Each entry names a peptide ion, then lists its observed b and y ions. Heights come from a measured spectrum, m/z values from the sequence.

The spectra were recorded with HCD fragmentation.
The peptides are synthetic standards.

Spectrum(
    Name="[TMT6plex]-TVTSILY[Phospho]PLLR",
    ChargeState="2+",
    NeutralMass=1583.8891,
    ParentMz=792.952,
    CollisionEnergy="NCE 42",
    mass_to_charge=[175.119, 288.203, 331.218, 401.287, 430.286, 498.340, 531.334, 618.366, 731.450, 741.370, 844.534, 854.454, 967.538, 1054.570, 1087.564, 1155.617, 1254.686],
    height=[100, 27, 63, 8, 28, 37, 21, 51, 54, 8, 46, 10, 7, 13, 12, 14, 4],
    ann=["y1", "y2", "b1", "y3", "b2", "y4", "b3", "b4", "b5", "y5", "b6", "y6", "y7", "y8", "b7", "y9", "y10"]
)

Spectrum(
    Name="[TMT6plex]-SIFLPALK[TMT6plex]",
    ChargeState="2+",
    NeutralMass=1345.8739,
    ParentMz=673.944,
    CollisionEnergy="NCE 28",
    mass_to_charge=[317.202, 329.228, 376.276, 430.286, 489.360, 560.397, 577.355, 657.450, 690.439, 770.534, 787.492, 858.529, 917.602, 971.613, 1030.686],
    height=[22, 2, 27, 35, 6, 4, 37, 100, 84, 16, 1, 3, 14, 5, 4],
    ann=["b1", "y4(2+)", "y1", "b2", "y2", "y3", "b3", "y4", "b4", "y5", "b5", "b6", "y6", "b7", "y7"]
)

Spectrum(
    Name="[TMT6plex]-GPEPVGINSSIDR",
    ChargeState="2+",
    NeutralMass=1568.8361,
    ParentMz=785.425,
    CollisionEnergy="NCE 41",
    mass_to_charge=[175.119, 287.192, 290.146, 384.244, 403.230, 490.262, 513.287, 529.285, 577.294, 610.340, 691.337, 709.408, 766.430, 804.421, 861.442, 879.514, 960.511, 993.557, 1057.564, 1080.589, 1167.621, 1186.606, 1283.659, 1395.732],
    height=[100, 46, 7, 8, 4, 8, 61, 1, 11, 10, 8, 20, 42, 4, 14, 9, 5, 6, 37, 1, 2, 2, 6, 7],
    ann=["y1", "b1", "y2", "b2", "y3", "y4", "b3", "y10(2+)", "y5", "b4", "y6", "b5", "b6", "y7", "y8", "b7", "y9", "b8", "y10", "b9", "b10", "y11", "y12", "b12"]
)

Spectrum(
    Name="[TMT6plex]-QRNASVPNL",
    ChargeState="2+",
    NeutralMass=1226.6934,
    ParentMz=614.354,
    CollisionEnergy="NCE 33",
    mass_to_charge=[132.102, 246.145, 343.198, 350.209, 358.229, 393.725, 442.266, 443.259, 491.785, 514.330, 548.807, 628.373, 699.410, 786.442, 870.479, 885.510, 1096.606],
    height=[2, 18, 100, 4, 2, 20, 4, 47, 22, 2, 47, 2, 2, 13, 4, 64, 2],
    ann=["y1", "y2", "y3", "b4(2+)", "b1", "b5(2+)", "y4", "b6(2+)", "b7(2+)", "b2", "b8(2+)", "b3", "b4", "b5", "y8", "b6", "b8"]
)

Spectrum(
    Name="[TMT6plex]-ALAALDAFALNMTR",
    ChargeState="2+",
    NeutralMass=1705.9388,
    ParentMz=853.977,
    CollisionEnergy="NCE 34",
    mass_to_charge=[175.119, 276.167, 301.207, 407.207, 414.291, 485.328, 521.250, 556.366, 634.334, 669.450, 705.371, 784.477, 852.440, 855.514, 923.477, 1002.582, 1038.504, 1073.619, 1151.588, 1186.703, 1222.625, 1293.662, 1300.746, 1406.746, 1532.834],
    height=[26, 4, 75, 3, 66, 67, 7, 45, 6, 27, 11, 75, 13, 36, 100, 22, 29, 21, 26, 9, 44, 42, 7, 41, 5],
    ann=["y1", "y2", "b1", "y3", "b2", "b3", "y4", "b4", "y5", "b5", "y6", "b6", "y7", "b7", "y8", "b8", "y9", "b9", "y10", "b10", "y11", "y12", "b11", "y13", "b13"]
)

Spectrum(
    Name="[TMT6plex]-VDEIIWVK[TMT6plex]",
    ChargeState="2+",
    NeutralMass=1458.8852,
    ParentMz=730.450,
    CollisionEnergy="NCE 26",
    mass_to_charge=[329.239, 376.276, 444.266, 475.344, 573.308, 661.423, 686.392, 774.508, 799.476, 887.592, 985.556, 1016.634, 1084.624, 1131.661],
    height=[48, 100, 97, 45, 52, 79, 71, 56, 80, 31, 43, 73, 49, 39],
    ann=["b1", "y1", "b2", "y2", "b3", "y3", "b4", "y4", "b5", "y5", "b6", "y6", "b7", "y7"]
)

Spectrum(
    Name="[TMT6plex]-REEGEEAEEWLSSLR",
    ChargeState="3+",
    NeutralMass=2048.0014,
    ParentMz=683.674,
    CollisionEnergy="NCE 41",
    mass_to_charge=[175.119, 193.639, 258.161, 288.203, 322.682, 351.193, 375.235, 386.271, 415.714, 462.267, 480.235, 515.314, 515.754, 575.351, 580.275, 644.357, 644.796, 701.378, 737.836, 761.430, 794.378, 830.421, 837.894, 890.473, 959.463, 1019.516, 1030.500, 1090.553, 1159.543, 1219.595, 1288.585, 1405.659, 1474.665],
    height=[88, 10, 9, 11, 23, 10, 20, 9, 56, 89, 100, 3, 39, 83, 71, 9, 78, 6, 17, 62, 3, 19, 1, 37, 27, 18, 10, 14, 16, 5, 20, 3, 1],
    ann=["y1", "b1(2+)", "b2(2+)", "y2", "b3(2+)", "b4(2+)", "y3", "b1", "b5(2+)", "y4", "b6(2+)", "b2", "b7(2+)", "y5", "b8(2+)", "b3", "b9(2+)", "b4", "b10(2+)", "y6", "b11(2+)", "b5", "b12(2+)", "y7", "b6", "y8", "b7", "y9", "b8", "y10", "b9", "y12", "b10"]
)

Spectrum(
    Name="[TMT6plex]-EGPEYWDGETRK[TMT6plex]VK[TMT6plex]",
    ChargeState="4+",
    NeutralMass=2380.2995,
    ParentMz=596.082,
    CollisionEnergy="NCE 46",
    mass_to_charge=[359.213, 363.922, 376.276, 416.234, 416.805, 425.943, 464.285, 475.344, 513.287, 526.312, 545.379, 580.666, 638.411, 642.330, 656.031, 675.039, 695.925, 788.964, 805.393, 870.496, 935.017, 991.472, 1012.054, 1106.499, 1163.521],
    height=[56, 29, 45, 99, 20, 60, 4, 22, 10, 2, 15, 3, 37, 100, 3, 3, 17, 13, 25, 7, 7, 3, 3, 12, 2],
    ann=["b1", "y5(3+)", "y1", "b2", "y3(2+)", "y7(3+)", "y8(3+)", "y2", "b3", "y9(3+)", "y5(2+)", "y10(3+)", "y7(2+)", "b4", "y12(3+)", "y13(3+)", "y8(2+)", "y9(2+)", "b5", "y10(2+)", "y11(2+)", "b6", "y13(2+)", "b7", "b8"]
)

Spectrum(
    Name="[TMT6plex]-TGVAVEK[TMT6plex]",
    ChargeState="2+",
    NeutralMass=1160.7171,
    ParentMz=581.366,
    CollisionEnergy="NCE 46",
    mass_to_charge=[331.218, 376.276, 388.239, 487.308, 505.318, 558.345, 604.387, 657.413, 675.424, 786.456, 831.514],
    height=[38, 74, 76, 87, 42, 100, 30, 25, 29, 15, 14],
    ann=["b1", "y1", "b2", "b3", "y2", "b4", "y3", "b5", "y4", "b6", "y6"]
)

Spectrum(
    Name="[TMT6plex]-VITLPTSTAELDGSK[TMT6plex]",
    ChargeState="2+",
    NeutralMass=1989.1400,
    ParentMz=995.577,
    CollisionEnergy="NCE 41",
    mass_to_charge=[329.239, 376.276, 442.323, 463.308, 520.329, 543.370, 635.356, 656.454, 748.440, 854.555, 877.483, 948.520, 1049.568, 1136.600, 1237.647, 1334.700],
    height=[100, 21, 63, 10, 66, 76, 12, 17, 9, 1, 5, 4, 2, 2, 1, 6],
    ann=["b1", "y1", "b2", "y2", "y3", "b3", "y4", "b4", "y5", "b6", "y6", "y7", "y8", "y9", "y10", "y11"]
)

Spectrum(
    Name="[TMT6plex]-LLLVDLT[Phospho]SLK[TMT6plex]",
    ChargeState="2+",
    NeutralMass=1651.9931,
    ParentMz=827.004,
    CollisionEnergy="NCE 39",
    mass_to_charge=[343.254, 376.276, 456.338, 489.360, 569.422, 576.392, 668.491, 783.518],
    height=[100, 75, 79, 24, 64, 27, 22, 57],
    ann=["b1", "y1", "b2", "y2", "b3", "y3", "b4", "b5"]
)

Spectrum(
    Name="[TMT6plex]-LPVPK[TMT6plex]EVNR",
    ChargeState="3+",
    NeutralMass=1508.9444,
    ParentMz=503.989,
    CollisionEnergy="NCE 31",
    mass_to_charge=[175.119, 343.254, 388.230, 486.295, 561.868, 584.356, 611.402, 668.424],
    height=[17, 42, 8, 17, 25, 100, 8, 25],
    ann=["y1", "b1", "y3", "y6(2+)", "b6(2+)", "y8(2+)", "b7(2+)", "b8(2+)"]
)

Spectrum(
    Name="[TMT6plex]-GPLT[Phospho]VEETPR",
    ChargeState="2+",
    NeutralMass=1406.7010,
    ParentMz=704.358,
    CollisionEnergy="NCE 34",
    mass_to_charge=[175.119, 272.172, 287.192, 373.219, 384.244, 497.328, 502.262, 631.305, 730.373, 906.453, 1035.496],
    height=[60, 87, 95, 100, 6, 35, 75, 32, 75, 5, 9],
    ann=["y1", "y2", "b1", "y3", "b2", "b3", "y4", "y5", "y6", "b6", "b7"]
)

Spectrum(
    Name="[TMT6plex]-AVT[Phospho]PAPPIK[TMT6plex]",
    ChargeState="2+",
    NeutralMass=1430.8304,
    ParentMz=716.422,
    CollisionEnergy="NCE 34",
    mass_to_charge=[301.207, 342.236, 376.276, 400.276, 489.360, 581.290, 586.413, 683.465, 749.380, 754.502, 851.555],
    height=[21, 5, 20, 20, 2, 3, 10, 100, 11, 6, 46],
    ann=["b1", "y4(2+)", "y1", "b2", "y2", "b3", "y3", "y4", "b5", "y5", "y6"]
)